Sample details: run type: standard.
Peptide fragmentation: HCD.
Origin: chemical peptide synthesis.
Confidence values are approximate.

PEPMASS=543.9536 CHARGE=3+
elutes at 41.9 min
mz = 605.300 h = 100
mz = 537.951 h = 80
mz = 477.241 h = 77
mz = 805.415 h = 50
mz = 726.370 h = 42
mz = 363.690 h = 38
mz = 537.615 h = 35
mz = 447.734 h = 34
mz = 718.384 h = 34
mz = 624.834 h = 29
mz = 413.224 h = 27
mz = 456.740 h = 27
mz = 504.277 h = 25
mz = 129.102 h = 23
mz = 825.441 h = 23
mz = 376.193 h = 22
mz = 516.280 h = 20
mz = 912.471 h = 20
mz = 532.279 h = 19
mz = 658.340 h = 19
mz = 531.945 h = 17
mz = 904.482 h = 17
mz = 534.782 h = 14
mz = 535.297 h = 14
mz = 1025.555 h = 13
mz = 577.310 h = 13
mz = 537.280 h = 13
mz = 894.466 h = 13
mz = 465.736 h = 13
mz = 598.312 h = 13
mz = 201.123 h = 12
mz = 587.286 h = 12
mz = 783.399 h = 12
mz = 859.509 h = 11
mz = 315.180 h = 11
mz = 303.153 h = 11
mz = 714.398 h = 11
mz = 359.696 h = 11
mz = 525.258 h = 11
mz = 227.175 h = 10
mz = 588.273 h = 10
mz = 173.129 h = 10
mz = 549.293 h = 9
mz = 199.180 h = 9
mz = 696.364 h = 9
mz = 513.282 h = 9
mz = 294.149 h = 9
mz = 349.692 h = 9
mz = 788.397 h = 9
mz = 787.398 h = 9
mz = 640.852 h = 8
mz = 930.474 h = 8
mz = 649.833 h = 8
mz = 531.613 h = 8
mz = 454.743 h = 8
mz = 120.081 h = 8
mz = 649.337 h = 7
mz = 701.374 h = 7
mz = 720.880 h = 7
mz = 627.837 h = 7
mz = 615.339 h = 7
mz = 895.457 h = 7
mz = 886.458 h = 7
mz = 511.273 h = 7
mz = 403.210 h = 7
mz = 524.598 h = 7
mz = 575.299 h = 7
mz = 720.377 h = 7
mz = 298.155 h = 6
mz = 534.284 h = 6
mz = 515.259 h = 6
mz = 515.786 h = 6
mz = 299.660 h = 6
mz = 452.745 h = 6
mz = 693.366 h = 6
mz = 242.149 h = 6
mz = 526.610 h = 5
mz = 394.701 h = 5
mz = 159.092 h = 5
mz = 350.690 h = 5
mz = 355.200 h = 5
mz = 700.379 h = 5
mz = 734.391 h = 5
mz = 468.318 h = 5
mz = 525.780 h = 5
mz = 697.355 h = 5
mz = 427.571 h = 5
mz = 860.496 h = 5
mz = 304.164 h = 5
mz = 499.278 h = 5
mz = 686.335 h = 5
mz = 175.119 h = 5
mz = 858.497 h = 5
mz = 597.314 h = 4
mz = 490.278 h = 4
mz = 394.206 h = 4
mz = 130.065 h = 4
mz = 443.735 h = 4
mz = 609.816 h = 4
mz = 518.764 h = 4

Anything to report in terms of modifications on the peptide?
No modifications to list.

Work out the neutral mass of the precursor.
(m/z − 1.00728) × 3 = 1628.839 Da.

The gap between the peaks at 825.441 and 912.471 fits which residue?
Peak-to-peak difference 87.030; matches serine (S), residue mass 87.032.

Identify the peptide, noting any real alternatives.
KWPWQVSLQTSNR
How sure: 0.99

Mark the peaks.
175.119 -> y1, 376.193 -> y3, 477.241 -> y4, 605.300 -> y5, 303.153 -> y5²⁺, 718.384 -> y6, 359.696 -> y6²⁺, 805.415 -> y7, 403.210 -> y7²⁺, 904.482 -> y8, 452.745 -> y8²⁺, 609.816 -> y10²⁺, 658.340 -> y11²⁺, 315.180 -> b2, 598.312 -> b4, 299.660 -> b4²⁺, 726.370 -> b5, 363.690 -> b5²⁺, 825.441 -> b6, 413.224 -> b6²⁺, 912.471 -> b7, 456.740 -> b7²⁺, 1025.555 -> b8, 513.282 -> b8²⁺, 577.310 -> b9²⁺, 627.837 -> b10²⁺, 587.286 -> y5-H2O, 588.273 -> y5-NH3, 294.149 -> y5-H2O²⁺, 700.379 -> y6-H2O, 350.690 -> y6-H2O²⁺, 787.398 -> y7-H2O, 394.206 -> y7-H2O²⁺, 394.701 -> y7-NH3²⁺, 649.337 -> y11-H2O²⁺, 649.833 -> y11-NH3²⁺, 298.155 -> b2-NH3, 894.466 -> b7-H2O, 447.734 -> b7-H2O²⁺, 504.277 -> b8-H2O²⁺, 537.951 -> precursor-H2O³⁺, 173.129 -> SL-CO internal, 201.123 -> SL internal, 242.149 -> LQ internal, 159.092 -> imm. W, 788.397 -> y7-H2O 13C

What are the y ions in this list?
y1, y3, y4, y5, y6, y7, y8, y10 and y11.

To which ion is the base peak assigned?
m/z 605.300 is identified as y5, representing the last 5 residues (QTSNR), charge 1+.

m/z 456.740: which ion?
At m/z 456.740: b7²⁺, corresponding to the first 7 residues (KWPWQVS), charge 2+.